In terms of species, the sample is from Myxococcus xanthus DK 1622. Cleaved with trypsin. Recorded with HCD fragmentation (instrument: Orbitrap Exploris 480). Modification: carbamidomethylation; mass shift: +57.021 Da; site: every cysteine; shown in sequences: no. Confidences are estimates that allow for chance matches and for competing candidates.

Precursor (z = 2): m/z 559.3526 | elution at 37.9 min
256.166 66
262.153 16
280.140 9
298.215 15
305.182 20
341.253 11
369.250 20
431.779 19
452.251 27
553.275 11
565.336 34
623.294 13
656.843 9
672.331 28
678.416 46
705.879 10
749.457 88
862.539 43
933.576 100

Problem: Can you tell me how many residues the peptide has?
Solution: 11 residues.

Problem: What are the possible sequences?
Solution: AIALALLFTGK - secure, 99%

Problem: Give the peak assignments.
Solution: b3 = 256.166, int(IAL) = 298.215, y3 = 305.182, a4 = 341.253, b4 = 369.250, y8 2+ = 431.779, y4 = 452.251, y5 = 565.336, y6 = 678.416, y7 = 749.457, y8 = 862.539, y9 = 933.576

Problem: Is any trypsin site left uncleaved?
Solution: No, none.

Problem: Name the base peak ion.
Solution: m/z 933.576 is labelled y9, which refers to the last 9 residues (ALALLFTGK), charge 1+.

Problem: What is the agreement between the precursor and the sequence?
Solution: 0.0 ppm, based on a calculated m/z of 559.3526.

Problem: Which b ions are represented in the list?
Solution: b3 and b4.